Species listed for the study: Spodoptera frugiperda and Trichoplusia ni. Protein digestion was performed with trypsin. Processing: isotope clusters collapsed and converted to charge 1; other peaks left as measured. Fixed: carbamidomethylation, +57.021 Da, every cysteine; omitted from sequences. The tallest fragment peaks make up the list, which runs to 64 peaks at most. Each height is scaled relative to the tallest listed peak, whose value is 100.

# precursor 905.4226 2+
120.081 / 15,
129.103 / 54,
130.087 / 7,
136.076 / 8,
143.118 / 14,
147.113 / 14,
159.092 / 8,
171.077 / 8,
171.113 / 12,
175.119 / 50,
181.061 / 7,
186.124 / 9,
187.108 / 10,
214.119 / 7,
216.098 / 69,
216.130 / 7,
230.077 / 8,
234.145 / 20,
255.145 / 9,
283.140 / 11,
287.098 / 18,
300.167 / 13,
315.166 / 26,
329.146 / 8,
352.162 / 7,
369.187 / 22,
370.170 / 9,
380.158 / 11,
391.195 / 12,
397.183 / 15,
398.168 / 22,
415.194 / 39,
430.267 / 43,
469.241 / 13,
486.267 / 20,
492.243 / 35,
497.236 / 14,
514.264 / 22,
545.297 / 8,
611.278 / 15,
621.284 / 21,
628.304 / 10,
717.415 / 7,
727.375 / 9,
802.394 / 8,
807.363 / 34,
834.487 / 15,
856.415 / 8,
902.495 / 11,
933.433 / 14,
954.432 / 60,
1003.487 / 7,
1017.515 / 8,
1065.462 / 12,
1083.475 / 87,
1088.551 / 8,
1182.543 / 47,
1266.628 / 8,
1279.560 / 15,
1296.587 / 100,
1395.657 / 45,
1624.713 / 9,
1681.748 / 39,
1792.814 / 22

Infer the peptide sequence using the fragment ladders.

The precursor sits at m/z 905.4226 with charge 2+, so the neutral mass is 1808.831 Da.

y series, read from the C-terminus, starting from water plus a proton (19.018):
y1 175.119: +156.101 = R
y3 391.195: +216.076 = a gap that fits D + T, or E + S (order open)
y4 492.243: +101.048 = T
y5 621.284: +129.041 = E
y6 807.363: +186.079 = W
y7 954.432: +147.069 = F
y8 1083.475: +129.043 = E
y9 1182.543: +99.068 = V
y10 1296.587: +114.044 = N
y11 1395.657: +99.070 = V
y13 1624.713: +229.056 = a gap that fits D + N (order open)
y14 1681.748: +57.035 = G
From the last y ion to the intact peptide (MH+): 128.09 = K

The b-ion series, read from the N-terminus, with a start of 1.007 (one proton):
b2 186.124: +185.117 = a gap that fits G + K (order open)
b3 300.167: +114.043 = N
b4 415.194: +115.027 = D
b5 514.264: +99.070 = V
b6 628.304: +114.040 = N
b7 727.375: +99.071 = V
b8 856.415: +129.040 = E
b9 1003.487: +147.072 = F

The steps fix KGNDVNVEFWET<gap 216.076>R, where a mass stands for residues that they leave open.

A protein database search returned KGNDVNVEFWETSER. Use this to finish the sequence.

Gap 216.076 -> SE (216.075)
Calculated mass 1808.833 Da; observed 1808.831 Da.

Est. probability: 99%
Identified fragments:
mz,ion
175.119,y1
391.195,y3
492.243,y4
621.284,y5
807.363,y6
954.432,y7
1083.475,y8
1182.543,y9
1296.587,y10
1395.657,y11
1624.713,y13
1681.748,y14
186.124,b2
300.167,b3
415.194,b4
514.264,b5
628.304,b6
727.375,b7
856.415,b8
1003.487,b9
1065.462,y8-H2O
1279.560,y10-NH3
283.140,b3-NH3
397.183,b4-H2O
398.168,b4-NH3
497.236,b5-NH3
611.278,b6-NH3
486.267,a5
214.119,internal VN
230.077,internal ND
287.098,internal GND
329.146,internal NDV
120.081,Imm-F
159.092,Imm-W